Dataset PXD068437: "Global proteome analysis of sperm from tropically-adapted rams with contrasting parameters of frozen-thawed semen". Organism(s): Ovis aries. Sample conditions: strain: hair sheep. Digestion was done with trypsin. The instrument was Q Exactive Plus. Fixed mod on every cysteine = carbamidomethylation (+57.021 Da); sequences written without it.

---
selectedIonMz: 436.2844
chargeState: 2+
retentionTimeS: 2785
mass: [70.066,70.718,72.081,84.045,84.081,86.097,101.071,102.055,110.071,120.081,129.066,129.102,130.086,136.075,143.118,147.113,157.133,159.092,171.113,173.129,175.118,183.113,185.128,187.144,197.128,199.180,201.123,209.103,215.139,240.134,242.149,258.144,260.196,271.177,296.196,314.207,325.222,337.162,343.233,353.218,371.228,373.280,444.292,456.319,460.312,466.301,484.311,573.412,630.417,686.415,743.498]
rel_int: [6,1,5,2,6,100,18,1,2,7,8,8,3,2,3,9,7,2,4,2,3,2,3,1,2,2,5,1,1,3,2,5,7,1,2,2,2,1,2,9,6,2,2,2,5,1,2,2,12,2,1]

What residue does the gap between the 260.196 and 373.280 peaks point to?
The gap equals 113.084 and corresponds to leucine or isoleucine (L/I), which has a residue mass of 113.084.

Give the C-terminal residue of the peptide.
Lysine (K).

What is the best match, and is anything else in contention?
GALGISLIK (prob. 99%)

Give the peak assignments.
84.08 imm K-NH3 | 86.10 imm L/I | 101.07 a_2 | 129.07 b_2 | 129.10 y_1-H2O | 130.09 y_1-NH3 | 143.12 int LG-CO | 147.11 y_1 | 157.13 int AL-CO | 171.11 int LG | 173.13 int IS-CO | 183.11 int IS-H2O | 185.13 int AL | 201.12 int IS | 240.13 int GIS-H2O | 242.15 b_3 | 258.14 int GIS | 260.20 y_2 | 296.20 int ISL-H2O | 314.21 int ISL | 371.23 int LGIS | 373.28 y_3 | 460.31 y_4 | 630.42 y_6 | 743.50 y_7

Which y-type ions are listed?
y1, y2, y3, y4, y6 and y7.

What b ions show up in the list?
b2 and b3.

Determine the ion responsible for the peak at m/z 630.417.
You are looking at y_6 at m/z 630.417, which corresponds to the last 6 residues (GISLIK), charge 1+.